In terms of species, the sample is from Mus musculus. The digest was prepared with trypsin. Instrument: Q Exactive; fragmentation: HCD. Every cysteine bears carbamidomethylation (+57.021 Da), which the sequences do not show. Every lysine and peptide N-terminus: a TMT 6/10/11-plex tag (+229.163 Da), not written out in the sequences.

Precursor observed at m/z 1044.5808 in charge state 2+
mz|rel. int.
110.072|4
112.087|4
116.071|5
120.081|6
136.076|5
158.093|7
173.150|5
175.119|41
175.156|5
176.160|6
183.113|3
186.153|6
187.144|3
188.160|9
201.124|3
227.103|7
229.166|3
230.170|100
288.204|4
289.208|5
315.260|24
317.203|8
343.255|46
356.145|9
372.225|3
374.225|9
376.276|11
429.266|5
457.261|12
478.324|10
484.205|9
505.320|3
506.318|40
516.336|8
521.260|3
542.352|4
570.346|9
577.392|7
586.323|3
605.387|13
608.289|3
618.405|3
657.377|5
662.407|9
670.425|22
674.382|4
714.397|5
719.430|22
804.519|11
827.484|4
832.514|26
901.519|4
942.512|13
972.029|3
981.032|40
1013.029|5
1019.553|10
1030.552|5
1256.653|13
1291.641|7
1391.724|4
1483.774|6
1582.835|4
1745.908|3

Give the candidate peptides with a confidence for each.
LYVGGLPEEQVATVLDR
Estimated confidence: firm
Alternatives: none

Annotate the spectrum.
175.12 (y1); 674.38 (y6); 901.52 (y8); 1030.55 (y9); 1256.65 (y11); 1483.77 (y14); 1582.84 (y15); 1745.91 (y16); 343.26 (b1); 506.32 (b2); 605.39 (b3); 662.41 (b4); 719.43 (b5); 832.51 (b6); 158.09 (y1-NH3); 586.32 (y5-NH3); 315.26 (a1); 478.32 (a2); 577.39 (a3); 804.52 (a6); 183.11 (int(TV-H2O)); 201.12 (int(TV)); 227.10 (int(PE)); 356.15 (int(PEE)); 484.21 (int(PEEQ)); 112.09 (immonium R-NH3); 136.08 (immonium Y); 230.17 (cleaved tag)

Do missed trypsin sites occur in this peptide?
No missed cleavages.

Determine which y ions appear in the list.
y1, y6, y8, y9, y11, y14, y15 and y16.

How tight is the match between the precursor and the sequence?
The calculated m/z is 1044.5806, so the error is +0.2 ppm.

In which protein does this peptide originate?
Agrin (Agrn, A2ASQ1), residues 1375 to 1391.